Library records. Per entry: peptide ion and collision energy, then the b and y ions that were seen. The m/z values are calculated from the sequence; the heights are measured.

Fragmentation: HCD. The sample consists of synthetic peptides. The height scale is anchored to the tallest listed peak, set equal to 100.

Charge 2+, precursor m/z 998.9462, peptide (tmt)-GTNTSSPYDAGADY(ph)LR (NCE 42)
-----
    175.119, 100 y1+
    287.192, 36 b1+
    288.203, 15 y2+
    388.239, 28 b2+
    502.282, 46 b3+
    531.233, 77 y3+
    603.330, 30 b4+
    690.362, 34 b5+
    717.297, 9 y5+
    774.318, 17 y6+
    777.394, 42 b6+
    845.355, 77 y7+
    960.382, 7 y8+
    1037.510, 5 b8+
    1152.537, 19 b9+
    1220.498, 10 y10+
    1223.574, 2 b10+
    1280.596, 3 b11+
    1307.530, 2 y11+
    1394.562, 2 y12+
    1466.660, 3 b13+
-----

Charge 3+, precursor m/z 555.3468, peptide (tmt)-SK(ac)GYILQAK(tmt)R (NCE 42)
-----
    175.119, 100 y1+
    244.158, 8 b2++
    272.668, 4 b3++
    302.211, 6 y3++
    317.202, 10 b1+
    366.240, 5 y4++
    422.782, 58 y5++
    479.324, 5 y6++
    487.308, 15 b2+
    544.329, 57 b3+
    589.366, 11 y8++
    603.414, 6 y3+
    674.419, 9 y9++
    707.393, 62 b4+
    731.473, 13 y4+
    820.477, 24 b5+
    844.557, 15 y5+
    933.561, 16 b6+
    957.641, 9 y6+
    1177.725, 9 y8+
-----

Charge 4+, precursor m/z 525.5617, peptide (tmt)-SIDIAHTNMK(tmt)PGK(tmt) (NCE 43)
-----
    317.202, 8 b1+
    376.276, 9 y1+
    430.286, 9 b2+
    433.297, 7 y2+
    433.750, 4 b6++
    444.308, 10 y4++
    484.274, 3 b7++
    509.828, 8 y5++
    530.350, 54 y3+
    541.296, 3 b8++
    545.313, 100 b3+
    566.849, 17 y6++
    606.816, 1 b9++
    617.373, 25 y7++
    658.397, 33 b4+
    685.903, 4 y8++
    721.421, 2 y9++
    729.434, 35 b5+
-----

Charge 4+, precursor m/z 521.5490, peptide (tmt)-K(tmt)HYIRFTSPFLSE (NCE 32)
-----
    148.060, 44 y1+
    235.092, 52 y2+
    294.218, 3 b1++
    348.177, 1 y3+
    362.747, 2 b2++
    444.279, 2 b3++
    468.955, 1 b7+++
    497.966, 30 b8+++
    530.317, 25 b9+++
    579.340, 100 b10+++
    617.034, 31 b11+++
    646.045, 12 b12+++
    702.929, 2 b7++
    746.445, 9 b8++
    794.972, 2 b9++
    868.506, 40 b10++
    925.048, 2 b11++
-----

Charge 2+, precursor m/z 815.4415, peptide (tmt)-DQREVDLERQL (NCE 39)
-----
    132.102, 8 y1+
    345.197, 100 b1+
    416.262, 25 y3+
    429.238, 7 b5++
    473.256, 15 b2+
    486.751, 49 b6++
    545.304, 48 y4+
    643.347, 61 y10++
    658.388, 76 y5+
    685.865, 26 b9++
    749.894, 11 b10++
    758.399, 7 b4+
    857.468, 8 b5+
    872.484, 13 y7+
    972.495, 41 b6+
    1001.526, 15 y8+
    1214.621, 14 b8+
-----

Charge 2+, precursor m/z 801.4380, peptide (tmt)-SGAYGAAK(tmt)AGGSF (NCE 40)
-----
    166.086, 8 y1+
    317.202, 57 b1+
    374.224, 55 b2+
    445.261, 100 b3+
    582.843, 60 b8++
    608.324, 50 b4+
    618.361, 19 b9++
    646.872, 23 b10++
    665.346, 69 b5+
    675.383, 19 b11++
    718.899, 11 b12++
    736.383, 84 b6+
    795.456, 35 y6+
    807.420, 62 b7+
    866.493, 31 y7+
    937.530, 13 y8+
    994.552, 34 y9+
    1157.615, 14 y10+
-----

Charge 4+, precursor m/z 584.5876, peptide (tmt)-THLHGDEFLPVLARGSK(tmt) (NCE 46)
-----
    234.642, 4 b2++
    331.218, 41 b1+
    359.714, 10 b4++
    374.237, 3 y5++
    376.276, 16 y1+
    388.224, 5 b5++
    430.779, 4 y6++
    445.738, 32 b6++
    463.308, 5 y2+
    468.277, 100 b2+
    480.314, 4 y7++
    510.259, 25 b7++
    520.329, 21 y3+
    528.840, 25 y8++
    581.361, 42 b3+
    583.793, 7 b8++
    585.382, 11 y9++
    723.438, 5 y11++
    809.462, 6 y13++
    860.552, 3 y6+
    1056.673, 10 y8+
-----

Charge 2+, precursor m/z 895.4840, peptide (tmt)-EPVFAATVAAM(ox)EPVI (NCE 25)
-----
    231.170, 10 y2+
    328.223, 100 y3+
    457.266, 12 y4+
    555.334, 7 b3+
    604.301, 6 y5+
    675.338, 6 y6+
    746.375, 12 y7+
    773.440, 10 b5+
    844.477, 17 b6+
    945.524, 12 b7+
    1044.593, 40 b8+
    1115.630, 32 b9+
    1186.667, 31 b10+
    1333.702, 13 b11+
    1334.702, 10 y13+
    1462.745, 34 b12+
-----

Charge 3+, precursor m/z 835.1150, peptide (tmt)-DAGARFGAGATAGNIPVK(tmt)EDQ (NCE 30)
-----
    345.197, 10 b1+
    472.766, 25 y6++
    602.817, 10 b11++
    638.336, 10 b12++
    666.847, 10 b13++
    723.868, 100 b14++
    748.404, 20 y4+
    780.410, 55 b15++
    847.472, 5 y5+
    944.525, 60 y6+
    1080.074, 5 y20++
    1446.729, 5 b14+
-----